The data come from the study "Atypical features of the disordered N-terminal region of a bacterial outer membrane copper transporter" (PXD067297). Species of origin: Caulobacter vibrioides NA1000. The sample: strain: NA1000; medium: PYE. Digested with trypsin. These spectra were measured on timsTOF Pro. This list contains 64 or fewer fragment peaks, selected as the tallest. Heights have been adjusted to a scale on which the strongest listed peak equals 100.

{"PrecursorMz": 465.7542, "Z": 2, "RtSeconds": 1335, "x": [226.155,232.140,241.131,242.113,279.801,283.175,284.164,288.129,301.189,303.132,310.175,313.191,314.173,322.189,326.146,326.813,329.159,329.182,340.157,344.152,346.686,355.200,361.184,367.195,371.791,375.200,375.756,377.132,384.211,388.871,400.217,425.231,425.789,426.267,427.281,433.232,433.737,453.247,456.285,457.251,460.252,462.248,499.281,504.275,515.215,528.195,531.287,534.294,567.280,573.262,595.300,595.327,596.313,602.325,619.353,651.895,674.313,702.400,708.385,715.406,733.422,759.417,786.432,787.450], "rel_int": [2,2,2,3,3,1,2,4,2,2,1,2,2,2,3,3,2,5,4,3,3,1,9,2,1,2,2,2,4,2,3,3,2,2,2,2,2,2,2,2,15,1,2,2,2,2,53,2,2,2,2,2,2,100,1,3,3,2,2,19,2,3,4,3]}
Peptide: GSALAAVEGR
P(correct): 0.99
Mods: none
Theoretical neutral mass: 929.4930 Da
Bond coverage: 7 of 9
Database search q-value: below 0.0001
From protein: Elongation factor Tu (tufA, Q99QM0)
Position in protein: 173-182
Organism: Caulobacter vibrioides
Neutral mass: 929.494 Da
Ion assignments:
ion	m/z
y2 +GR	232.140
y3 +E	361.184
y4 +V	460.252
y5 +A	531.287
y6 +A	602.325
y7 +L	715.406
y8 +A	786.432
b4	329.182
b5 +A	400.217
y3-NH3	344.152
b6-H2O	453.247
a4	301.189